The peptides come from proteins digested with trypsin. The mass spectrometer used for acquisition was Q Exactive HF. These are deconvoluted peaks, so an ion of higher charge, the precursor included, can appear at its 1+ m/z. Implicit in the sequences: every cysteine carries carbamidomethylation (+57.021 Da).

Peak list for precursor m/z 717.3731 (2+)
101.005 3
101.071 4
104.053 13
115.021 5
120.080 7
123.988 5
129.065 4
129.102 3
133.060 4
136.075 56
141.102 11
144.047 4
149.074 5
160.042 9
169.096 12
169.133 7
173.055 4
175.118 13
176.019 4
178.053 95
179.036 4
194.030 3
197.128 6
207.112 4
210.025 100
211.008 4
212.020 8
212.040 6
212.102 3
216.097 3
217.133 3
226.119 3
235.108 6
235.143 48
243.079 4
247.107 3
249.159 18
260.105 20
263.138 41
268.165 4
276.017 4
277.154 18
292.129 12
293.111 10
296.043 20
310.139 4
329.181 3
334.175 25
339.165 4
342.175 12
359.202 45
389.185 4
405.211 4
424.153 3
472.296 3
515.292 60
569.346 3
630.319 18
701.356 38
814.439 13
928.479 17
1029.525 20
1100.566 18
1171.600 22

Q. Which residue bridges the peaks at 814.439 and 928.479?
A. A difference of 114.040 is observed; it matches asparagine (N), residue mass 114.043.

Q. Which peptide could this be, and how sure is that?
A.
#1 VYAATNLADGVPSR - 99%

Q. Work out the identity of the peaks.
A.
y1: 175.118
y3: 359.202
y5: 515.292
y6: 630.319
y7: 701.356
y8: 814.439
y9: 928.479
y10: 1029.525
y11: 1100.566
y12: 1171.600
b2: 263.138
b3: 334.175
b4: 405.211
y3-NH3: 342.175
a2: 235.143
int(VP-CO): 169.133
int(DG): 173.055
int(VP): 197.128
int(YA-CO): 207.112
int(TN): 216.097
int(YA): 235.108
int(TNL): 329.181
imm Y: 136.075

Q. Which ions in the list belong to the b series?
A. b2, b3 and b4.